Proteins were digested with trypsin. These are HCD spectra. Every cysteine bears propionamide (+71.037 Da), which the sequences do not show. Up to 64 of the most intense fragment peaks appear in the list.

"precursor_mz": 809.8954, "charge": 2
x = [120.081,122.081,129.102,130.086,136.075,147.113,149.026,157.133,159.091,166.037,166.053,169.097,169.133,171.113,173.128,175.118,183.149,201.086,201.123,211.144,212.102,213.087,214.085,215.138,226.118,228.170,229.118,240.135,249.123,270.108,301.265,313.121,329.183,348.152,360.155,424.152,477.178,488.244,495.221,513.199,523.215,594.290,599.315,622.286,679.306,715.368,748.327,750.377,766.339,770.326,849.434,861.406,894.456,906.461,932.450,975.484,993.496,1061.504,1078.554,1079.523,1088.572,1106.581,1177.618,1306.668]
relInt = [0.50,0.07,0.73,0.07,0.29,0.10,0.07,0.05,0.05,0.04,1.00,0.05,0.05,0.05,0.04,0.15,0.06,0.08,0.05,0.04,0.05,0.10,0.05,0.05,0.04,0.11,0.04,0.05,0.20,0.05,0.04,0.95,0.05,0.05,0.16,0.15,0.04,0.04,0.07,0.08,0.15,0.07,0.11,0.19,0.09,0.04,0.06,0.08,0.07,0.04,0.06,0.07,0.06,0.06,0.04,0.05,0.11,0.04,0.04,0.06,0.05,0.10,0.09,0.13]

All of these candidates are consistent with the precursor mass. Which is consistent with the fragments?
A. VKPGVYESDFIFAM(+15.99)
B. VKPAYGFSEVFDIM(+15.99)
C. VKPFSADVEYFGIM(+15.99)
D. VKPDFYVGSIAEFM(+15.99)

VKPDFYVGSIAEFM(+15.99), option D.

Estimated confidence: 99%
Assignments:
* 120.081 = imm F
* 136.075 = imm Y
* 166.053 = y1
* 173.128 = internal-SI-CO
* 201.086 = internal-AE
* 201.123 = internal-SI
* 211.144 = b2-NH3
* 213.087 = internal-PD
* 228.170 = b2
* 249.123 = y2-CH4SO
* 313.121 = y2
* 329.183 = internal-GSIA
* 348.152 = internal-AEF
* 360.155 = internal-PDF
* 424.152 = y3-H2O
* 488.244 = b9-H2O(2+)
* 513.199 = y4
* 523.215 = internal-PDFY
* 622.286 = internal-PDFYV
* 679.306 = internal-PDFYVG
* 750.377 = b6
* 770.326 = y7
* 849.434 = b7
* 906.461 = b8
* 975.484 = b9-H2O
* 993.496 = b9
* 1088.572 = b10-H2O
* 1106.581 = b10
* 1177.618 = b11
* 1306.668 = b12